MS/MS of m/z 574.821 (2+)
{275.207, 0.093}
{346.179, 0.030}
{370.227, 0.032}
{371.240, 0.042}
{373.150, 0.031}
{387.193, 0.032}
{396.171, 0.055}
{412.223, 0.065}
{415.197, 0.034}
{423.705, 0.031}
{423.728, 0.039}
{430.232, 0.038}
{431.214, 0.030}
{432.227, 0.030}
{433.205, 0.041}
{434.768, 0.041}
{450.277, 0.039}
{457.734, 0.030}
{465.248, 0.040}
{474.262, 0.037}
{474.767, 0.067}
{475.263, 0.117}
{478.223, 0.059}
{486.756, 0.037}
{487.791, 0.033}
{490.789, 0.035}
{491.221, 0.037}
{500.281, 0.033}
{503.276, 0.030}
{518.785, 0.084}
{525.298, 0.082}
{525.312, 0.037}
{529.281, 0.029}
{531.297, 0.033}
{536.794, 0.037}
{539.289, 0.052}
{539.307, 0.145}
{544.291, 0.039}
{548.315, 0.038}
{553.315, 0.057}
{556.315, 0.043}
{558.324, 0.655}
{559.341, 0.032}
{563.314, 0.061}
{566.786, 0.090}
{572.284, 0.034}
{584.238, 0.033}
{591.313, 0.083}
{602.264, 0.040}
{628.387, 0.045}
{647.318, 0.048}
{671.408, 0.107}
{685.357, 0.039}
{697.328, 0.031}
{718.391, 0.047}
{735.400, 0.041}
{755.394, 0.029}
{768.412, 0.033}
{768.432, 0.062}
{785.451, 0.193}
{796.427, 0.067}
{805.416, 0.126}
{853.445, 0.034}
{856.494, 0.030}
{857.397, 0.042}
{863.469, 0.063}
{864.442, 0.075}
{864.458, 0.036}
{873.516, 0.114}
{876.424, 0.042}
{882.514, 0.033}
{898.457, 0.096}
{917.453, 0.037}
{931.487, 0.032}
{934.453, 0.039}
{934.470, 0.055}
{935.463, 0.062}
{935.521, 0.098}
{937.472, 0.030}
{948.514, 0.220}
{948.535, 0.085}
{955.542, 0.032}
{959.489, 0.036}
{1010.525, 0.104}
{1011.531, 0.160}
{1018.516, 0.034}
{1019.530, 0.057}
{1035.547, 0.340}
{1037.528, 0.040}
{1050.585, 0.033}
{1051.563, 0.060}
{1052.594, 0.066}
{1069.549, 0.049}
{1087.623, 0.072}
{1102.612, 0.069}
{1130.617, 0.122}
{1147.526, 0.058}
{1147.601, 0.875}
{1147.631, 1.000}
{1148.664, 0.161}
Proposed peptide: ISYNIPAN(+0.98)KK (0.90)
Modifications: deamidation on N8 | Chemical formula: C52H85N13O16 | Calculated monoisotopic mass: 1147.6237 Da | Share of listed intensity explained: 22% | Cleavages seen: 6 of 9 | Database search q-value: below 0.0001 | Species: Chryseobacterium nematophagum | Precursor neutral mass: 1147.627 Da | Order taken from the database: P6-N8
Assignments: 275.207 -> y2; 346.179 -> b3-H2O; 558.324 -> y5; 563.314 -> a5; 591.313 -> b5; 671.408 -> y6; 785.451 -> y7; 857.397 -> b8-NH3; 931.487 -> y8-NH3; 948.514 -> y8; 1018.516 -> y9-NH3; 1035.547 -> y9

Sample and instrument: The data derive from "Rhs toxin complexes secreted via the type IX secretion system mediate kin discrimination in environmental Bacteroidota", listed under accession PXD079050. Species of origin: Chryseobacterium nematophagum. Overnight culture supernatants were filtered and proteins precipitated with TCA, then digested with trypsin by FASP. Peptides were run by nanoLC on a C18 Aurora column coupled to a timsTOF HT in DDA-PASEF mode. Recorded for this sample: material: culture supernatant (secreted proteins); genotype: wild type; time: overnight culture; extract: TCA precipitation. Cleavage enzyme: trypsin. The instrument used was timsTOF HT.